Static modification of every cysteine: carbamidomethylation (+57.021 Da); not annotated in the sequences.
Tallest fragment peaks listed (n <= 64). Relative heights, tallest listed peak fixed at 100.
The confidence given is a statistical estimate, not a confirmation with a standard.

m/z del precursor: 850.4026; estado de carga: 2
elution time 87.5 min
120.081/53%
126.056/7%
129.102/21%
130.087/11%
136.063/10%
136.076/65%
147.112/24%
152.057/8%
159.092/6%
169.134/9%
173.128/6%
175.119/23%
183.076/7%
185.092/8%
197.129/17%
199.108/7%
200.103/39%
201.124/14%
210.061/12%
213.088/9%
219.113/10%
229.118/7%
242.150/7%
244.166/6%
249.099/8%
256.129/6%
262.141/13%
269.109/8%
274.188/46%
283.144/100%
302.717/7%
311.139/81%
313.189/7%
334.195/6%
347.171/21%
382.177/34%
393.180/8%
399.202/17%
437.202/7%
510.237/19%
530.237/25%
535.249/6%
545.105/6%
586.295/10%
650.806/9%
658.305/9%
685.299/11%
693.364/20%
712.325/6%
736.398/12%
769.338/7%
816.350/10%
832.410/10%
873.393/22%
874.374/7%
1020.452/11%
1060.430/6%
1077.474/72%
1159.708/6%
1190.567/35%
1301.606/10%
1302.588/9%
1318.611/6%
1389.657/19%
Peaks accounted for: {"y1": 147.11, "y2": 262.14, "y3": 393.18, "y4": 530.24, "y5": 658.31, "y7": 873.39, "y7(2+)": 437.20, "y8": 1020.45, "y9": 1077.47, "y10": 1190.57, "y11": 1318.61, "y12": 1389.66, "b2": 311.14, "b3": 382.18, "b4": 510.24, "y1-H2O": 129.10, "y1-NH3": 130.09, "y6-NH3": 769.34, "y11-NH3": 1301.61, "y11-H2O(2+)": 650.81, "a2": 283.14, "AQ internal": 200.10, "FA internal": 219.11, "QI internal": 242.15, "HM internal": 269.11, "AQI internal": 313.19, "FAQ internal": 347.17, "imm(F)": 120.08, "imm(Y)": 136.08}
Top candidate: YFAQIGFSQQHMDK
Est. probability: 99%
Modified residues: none | Calculated monoisotopic mass: 1698.7824 Da | Share of listed intensity explained: 67% | Backbone bonds with an ion: 11 of 13 | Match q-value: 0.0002

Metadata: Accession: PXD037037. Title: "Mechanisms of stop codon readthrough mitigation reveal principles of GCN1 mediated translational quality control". The study covers Caenorhabditis elegans and Homo sapiens. The peptides result from digestion with trypsin. Peptides were fragmented with HCD and the spectra were recorded on Q Exactive HF.